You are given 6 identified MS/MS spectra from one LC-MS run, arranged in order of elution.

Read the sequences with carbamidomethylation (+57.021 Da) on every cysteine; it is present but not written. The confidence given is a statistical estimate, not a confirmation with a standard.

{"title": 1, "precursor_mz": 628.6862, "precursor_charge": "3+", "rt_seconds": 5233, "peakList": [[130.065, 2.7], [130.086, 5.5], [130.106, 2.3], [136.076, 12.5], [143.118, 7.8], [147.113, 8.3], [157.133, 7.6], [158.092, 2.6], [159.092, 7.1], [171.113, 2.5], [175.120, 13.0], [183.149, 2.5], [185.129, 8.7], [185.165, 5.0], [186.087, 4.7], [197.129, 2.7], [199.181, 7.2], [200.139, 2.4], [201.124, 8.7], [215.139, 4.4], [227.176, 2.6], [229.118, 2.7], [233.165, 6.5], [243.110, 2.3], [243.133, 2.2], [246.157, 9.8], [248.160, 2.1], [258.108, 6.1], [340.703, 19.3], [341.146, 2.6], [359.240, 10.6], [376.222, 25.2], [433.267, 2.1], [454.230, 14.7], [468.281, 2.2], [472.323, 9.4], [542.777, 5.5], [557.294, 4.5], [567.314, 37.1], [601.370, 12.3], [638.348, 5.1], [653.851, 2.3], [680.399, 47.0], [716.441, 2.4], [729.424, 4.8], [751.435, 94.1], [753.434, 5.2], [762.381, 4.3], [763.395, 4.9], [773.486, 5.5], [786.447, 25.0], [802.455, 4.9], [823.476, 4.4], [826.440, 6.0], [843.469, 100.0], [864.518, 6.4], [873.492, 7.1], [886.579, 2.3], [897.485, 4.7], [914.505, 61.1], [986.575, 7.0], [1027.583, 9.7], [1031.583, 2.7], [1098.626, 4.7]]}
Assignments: y1 +R (175.120) | y2 +A (246.157) | y3 +L (359.240) | y4 +L (472.323) | y5 +E (601.370) | y6 +Q (729.424) | y7 +G (786.447) | y8 +G (843.469) | y9 +A (914.505) | y10 +I (1027.583) | y11 +A (1098.626) | y1-NH3 (158.092) | y8-NH3 (826.440) | y9-NH3 (897.485) | int AGG (186.087) | int GGQ (243.110) | int ADA (258.108)
Shortlist:
* (ac)-M(ox)ADAIILAIAGGQELLAR | high
Mass error: +9.6 ppm; Bond coverage: 11 of 17

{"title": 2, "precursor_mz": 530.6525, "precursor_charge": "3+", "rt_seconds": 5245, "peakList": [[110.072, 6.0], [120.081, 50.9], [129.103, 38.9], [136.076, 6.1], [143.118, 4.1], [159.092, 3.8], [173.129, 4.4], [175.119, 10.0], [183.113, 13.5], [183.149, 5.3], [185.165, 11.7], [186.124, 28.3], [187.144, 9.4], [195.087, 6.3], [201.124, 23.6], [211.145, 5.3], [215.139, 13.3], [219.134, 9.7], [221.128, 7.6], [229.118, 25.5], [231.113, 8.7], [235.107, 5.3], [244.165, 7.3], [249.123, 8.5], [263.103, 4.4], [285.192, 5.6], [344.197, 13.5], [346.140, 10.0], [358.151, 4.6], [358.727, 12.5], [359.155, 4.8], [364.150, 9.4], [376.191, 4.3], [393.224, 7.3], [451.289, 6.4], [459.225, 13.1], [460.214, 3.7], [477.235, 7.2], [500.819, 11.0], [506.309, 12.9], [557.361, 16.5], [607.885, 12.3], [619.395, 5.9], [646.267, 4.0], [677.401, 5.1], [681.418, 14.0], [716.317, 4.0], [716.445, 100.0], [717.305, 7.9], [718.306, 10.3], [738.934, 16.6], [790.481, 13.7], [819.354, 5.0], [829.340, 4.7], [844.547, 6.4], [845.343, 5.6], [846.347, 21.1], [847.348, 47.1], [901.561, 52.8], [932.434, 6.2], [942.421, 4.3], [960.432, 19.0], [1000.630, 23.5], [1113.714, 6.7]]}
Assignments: y1 +R (175.119) | y3 +AF (393.224) | y4 +L (506.309) | y5 +L (619.395) | y6 +P (716.445) | y6++ (358.727) | y7 +K (844.547) | y8 +G (901.561) | y8++ (451.289) | y9 +V (1000.630) | y9++ (500.819) | y10 +L (1113.714) | y10++ (557.361) | y11++ +T (607.885) | y12++ +F (681.418) | y13++ +N(deam) (738.934) | b2 +LN(deam) (229.118) | b3 +F (376.191) | b4 +T (477.235) | b4-H2O (459.225) | a2 (201.124) | int PL-CO (183.149) | int GK (186.124) | int TL-CO (187.144) | int PL (211.145) | int TL (215.139) | int FT-CO (221.128) | int FT-H2O (231.113) | int N(deam)F-CO (235.107) | int FT (249.123) | int N(deam)F (263.103) | int VGK (285.192) | int N(deam)FT-H2O (346.140) | int N(deam)FT (364.150) | imm(F) (120.081)
Shortlist:
* LN(deam)FTLVGKPLLAFR | very high
Mass error: +1.0 ppm; Bond coverage: 12 of 13

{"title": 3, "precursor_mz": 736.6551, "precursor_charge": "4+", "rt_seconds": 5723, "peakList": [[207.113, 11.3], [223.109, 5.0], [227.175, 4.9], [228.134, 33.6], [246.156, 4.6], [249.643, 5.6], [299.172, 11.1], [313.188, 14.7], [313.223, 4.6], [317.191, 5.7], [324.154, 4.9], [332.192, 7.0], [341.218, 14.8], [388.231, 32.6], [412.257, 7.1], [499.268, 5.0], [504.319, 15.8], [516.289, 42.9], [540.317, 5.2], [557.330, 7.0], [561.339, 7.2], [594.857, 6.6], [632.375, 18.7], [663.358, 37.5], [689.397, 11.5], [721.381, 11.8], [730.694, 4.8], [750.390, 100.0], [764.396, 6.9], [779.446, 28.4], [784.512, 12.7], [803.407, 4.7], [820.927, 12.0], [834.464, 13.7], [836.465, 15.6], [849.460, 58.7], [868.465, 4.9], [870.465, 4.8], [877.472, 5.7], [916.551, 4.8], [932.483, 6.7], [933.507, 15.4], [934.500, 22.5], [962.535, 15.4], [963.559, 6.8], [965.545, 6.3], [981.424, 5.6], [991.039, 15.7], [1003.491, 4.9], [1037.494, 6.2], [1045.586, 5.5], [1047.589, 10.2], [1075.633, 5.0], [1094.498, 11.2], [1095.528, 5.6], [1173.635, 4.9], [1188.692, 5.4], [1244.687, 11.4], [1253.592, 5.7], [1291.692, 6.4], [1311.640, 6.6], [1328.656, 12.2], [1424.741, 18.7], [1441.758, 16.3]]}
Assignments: y2 +AR (246.156) | y3 +A (317.191) | y4 +A (388.231) | y5 +Q (516.289) | y6 +F (663.358) | y7 +S (750.390) | y8 +V (849.460) | y9 +I (962.535) | y10 +I (1075.633) | y12 +TD (1291.692) | b3 +AGV (228.134) | b4 +L (341.218) | b5 +A (412.257) | b6 +Q (540.317) | b12 (1311.640) | b13 +L (1424.741) | b17++ (934.500) | b18++ +I (991.039) | b19++ +I (1047.589) | y5-NH3 (499.268) | y11-NH3 (1173.635) | b16-NH3++ (868.465) | a4 (313.223) | int II (227.175) | int LAQ (313.188)
Shortlist:
* AGVLAQLEEERDLKVTDIIVSFQAAAR picked at isotope +1 | high
Bond coverage: 16 of 26

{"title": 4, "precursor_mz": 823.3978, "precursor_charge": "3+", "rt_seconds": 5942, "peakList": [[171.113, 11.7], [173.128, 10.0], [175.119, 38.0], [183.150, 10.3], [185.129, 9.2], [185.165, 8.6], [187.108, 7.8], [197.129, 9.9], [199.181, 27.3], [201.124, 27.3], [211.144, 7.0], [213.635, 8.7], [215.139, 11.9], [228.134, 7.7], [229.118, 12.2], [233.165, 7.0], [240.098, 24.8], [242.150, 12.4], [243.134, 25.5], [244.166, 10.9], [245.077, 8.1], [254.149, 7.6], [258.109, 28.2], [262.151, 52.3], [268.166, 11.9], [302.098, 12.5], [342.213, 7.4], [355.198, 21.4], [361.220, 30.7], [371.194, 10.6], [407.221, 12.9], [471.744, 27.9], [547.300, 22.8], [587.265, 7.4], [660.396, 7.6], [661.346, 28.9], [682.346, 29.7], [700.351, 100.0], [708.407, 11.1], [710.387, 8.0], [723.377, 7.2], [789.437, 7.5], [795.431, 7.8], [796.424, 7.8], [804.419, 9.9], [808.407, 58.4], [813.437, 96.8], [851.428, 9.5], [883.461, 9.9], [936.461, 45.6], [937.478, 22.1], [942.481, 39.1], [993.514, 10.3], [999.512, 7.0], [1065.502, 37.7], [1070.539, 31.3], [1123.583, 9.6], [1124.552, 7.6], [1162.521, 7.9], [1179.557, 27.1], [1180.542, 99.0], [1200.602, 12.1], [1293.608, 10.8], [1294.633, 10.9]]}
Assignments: y1 +R (175.119) | y2 +S (262.151) | y3 +V (361.220) | y4 +W (547.300) | y5 +N (661.346) | y6 +F (808.407) | y7 +Q (936.461) | y8 +E (1065.502) | y9 +N (1179.557) | y9-NH3 (1162.521) | int LEQ (371.194)
Shortlist:
* (carb)-M(ox)LNTSSLLEQLNEQFNWVSR | high
Mass error: -3.5 ppm; Bond coverage: 9 of 19

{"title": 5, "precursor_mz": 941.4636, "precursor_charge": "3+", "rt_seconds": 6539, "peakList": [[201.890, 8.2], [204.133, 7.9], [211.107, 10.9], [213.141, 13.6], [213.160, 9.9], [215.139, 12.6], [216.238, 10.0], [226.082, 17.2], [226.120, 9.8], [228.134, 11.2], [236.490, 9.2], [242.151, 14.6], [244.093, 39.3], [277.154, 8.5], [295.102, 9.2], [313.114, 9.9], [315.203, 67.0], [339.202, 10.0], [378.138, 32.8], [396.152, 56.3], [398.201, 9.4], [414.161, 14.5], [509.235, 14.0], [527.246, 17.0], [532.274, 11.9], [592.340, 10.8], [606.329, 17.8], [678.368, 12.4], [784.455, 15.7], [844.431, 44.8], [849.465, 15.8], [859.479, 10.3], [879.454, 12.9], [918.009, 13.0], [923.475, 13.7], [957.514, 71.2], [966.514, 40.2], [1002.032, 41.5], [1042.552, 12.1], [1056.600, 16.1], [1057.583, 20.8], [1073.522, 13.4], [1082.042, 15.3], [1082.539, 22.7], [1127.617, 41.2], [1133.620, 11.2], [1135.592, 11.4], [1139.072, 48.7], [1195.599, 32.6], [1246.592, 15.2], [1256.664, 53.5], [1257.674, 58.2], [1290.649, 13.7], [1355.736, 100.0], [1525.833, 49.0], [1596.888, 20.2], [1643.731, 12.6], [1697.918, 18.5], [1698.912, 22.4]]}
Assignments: y3 +PAK (315.203) | y6 +SGF (606.329) | y8 +TH (844.431) | y9 +L (957.514) | y11 +AV (1127.617) | y12 +E (1256.664) | y13 +V (1355.736) | y13++ (678.368) | y15 +GI (1525.833) | y16 +A (1596.888) | y17 +T (1697.918) | y17++ (849.465) | y19++ +SF (966.514) | y20++ +A (1002.032) | y21++ +C (1082.042) | y22++ +N (1139.072) | y23++ +L (1195.599) | b2 +EN (244.093) | y21-NH3++ (1073.522) | b2-H2O (226.082) | b3-H2O (313.114) | b4-H2O (414.161) | b5-H2O (527.246) | int IV (213.160) | int TL (215.139) | int LN (228.134) | int AGI (242.151) | y21++ isotope (1082.539) | y12 isotope (1257.674) | y17 isotope (1698.912)
Shortlist:
* ENSTLNCASFTAGIVEAVLTHSGFPAK picked at isotope +1 | high
Bond coverage: 16 of 26

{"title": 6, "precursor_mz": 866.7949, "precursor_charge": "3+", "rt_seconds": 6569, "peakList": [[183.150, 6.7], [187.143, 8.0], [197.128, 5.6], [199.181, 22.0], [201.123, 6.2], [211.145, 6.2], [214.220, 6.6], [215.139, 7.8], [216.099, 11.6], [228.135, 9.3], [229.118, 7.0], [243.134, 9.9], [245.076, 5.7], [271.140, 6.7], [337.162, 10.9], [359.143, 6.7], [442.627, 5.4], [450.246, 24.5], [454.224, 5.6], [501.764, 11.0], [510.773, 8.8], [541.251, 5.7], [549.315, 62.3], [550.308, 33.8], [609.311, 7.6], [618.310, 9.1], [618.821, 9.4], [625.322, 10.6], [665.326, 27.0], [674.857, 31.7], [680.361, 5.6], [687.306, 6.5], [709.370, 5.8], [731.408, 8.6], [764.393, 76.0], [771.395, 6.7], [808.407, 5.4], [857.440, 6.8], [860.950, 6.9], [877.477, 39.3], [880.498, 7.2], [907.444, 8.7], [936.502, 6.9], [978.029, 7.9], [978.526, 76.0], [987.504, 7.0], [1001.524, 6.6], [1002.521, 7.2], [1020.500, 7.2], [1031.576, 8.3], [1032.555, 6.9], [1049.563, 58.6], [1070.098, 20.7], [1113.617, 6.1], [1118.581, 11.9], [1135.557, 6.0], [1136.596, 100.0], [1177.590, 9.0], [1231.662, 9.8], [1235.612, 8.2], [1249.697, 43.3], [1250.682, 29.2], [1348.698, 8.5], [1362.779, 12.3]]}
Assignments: y4 (550.308) | y5 +D (665.326) | y6 +V (764.393) | y7 +L (877.477) | y8 +T (978.526) | y9 +A (1049.563) | y10 +S (1136.596) | y11 +L (1249.697) | y12 +L (1362.779) | b3 +AQH (337.162) | b4 +I (450.246) | b5 +V (549.315) | b8 +PCT (907.444) | b8++ (454.224) | b9++ +I (510.773) | b11 +SQ (1235.612) | b11++ (618.310) | b12 +L (1348.698) | b12++ (674.857) | b13++ +L (731.408) | b16++ +SAT (860.950) | y10-H2O (1118.581) | y11-H2O (1231.662) | b9-H2O (1002.521) | b9-H2O++ (501.764) | b11-H2O++ (609.311) | int TI-CO (187.143) | int VP (197.128) | int IS (201.123) | int TI (215.139) | int SQ (216.099) | int EV (229.118) | int DE (245.076)
Shortlist:
* AQHIVPCTISQLLSATLVDEVFR picked at isotope +1 | high
Bond coverage: 14 of 22

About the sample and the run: Species: Homo sapiens. Experimental condition: material: lung tissue; clinical group: lung adenocarcinoma tumor; method: nanoLC-MS/MS, Q Exactive Plus, data-dependent, label-free. Digest: trypsin. Spectra were acquired by HCD fragmentation.